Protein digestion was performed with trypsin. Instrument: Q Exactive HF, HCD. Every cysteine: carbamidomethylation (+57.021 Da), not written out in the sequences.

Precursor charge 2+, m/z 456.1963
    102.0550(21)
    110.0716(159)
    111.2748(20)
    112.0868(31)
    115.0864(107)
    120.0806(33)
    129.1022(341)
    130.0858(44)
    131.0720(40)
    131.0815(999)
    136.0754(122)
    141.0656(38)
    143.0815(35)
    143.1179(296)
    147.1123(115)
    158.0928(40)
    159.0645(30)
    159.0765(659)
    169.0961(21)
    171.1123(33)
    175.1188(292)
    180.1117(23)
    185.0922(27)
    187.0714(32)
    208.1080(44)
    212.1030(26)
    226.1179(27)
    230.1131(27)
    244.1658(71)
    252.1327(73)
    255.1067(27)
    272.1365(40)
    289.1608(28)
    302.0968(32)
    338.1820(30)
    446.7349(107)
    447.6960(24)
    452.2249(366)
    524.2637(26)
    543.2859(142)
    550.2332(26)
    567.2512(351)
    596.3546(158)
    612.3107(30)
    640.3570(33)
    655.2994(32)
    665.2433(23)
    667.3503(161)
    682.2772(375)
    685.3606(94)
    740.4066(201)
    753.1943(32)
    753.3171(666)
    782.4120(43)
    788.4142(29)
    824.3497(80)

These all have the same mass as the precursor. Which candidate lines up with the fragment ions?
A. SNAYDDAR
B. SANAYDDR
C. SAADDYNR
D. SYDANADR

C; SAADDYNR.

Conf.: 0.99
Peak assignments: {"a2": 131.0815, "y6": 753.3171, "b2": 159.0765, "y5": 682.2772, "y3": 452.2249, "y4": 567.2512, "y1": 175.1188, "immonium Y": 136.0754, "internal AA-CO": 115.0864, "y7": 824.3497, "y2-NH3": 272.1365, "y1-NH3": 158.0928, "b2-H2O": 141.0656, "internal AA": 143.0815, "internal ADD": 302.0968, "internal AD": 187.0714, "immonium R-NH3": 112.0868, "y2": 289.1608, "b3": 230.1131, "b3-H2O": 212.1030}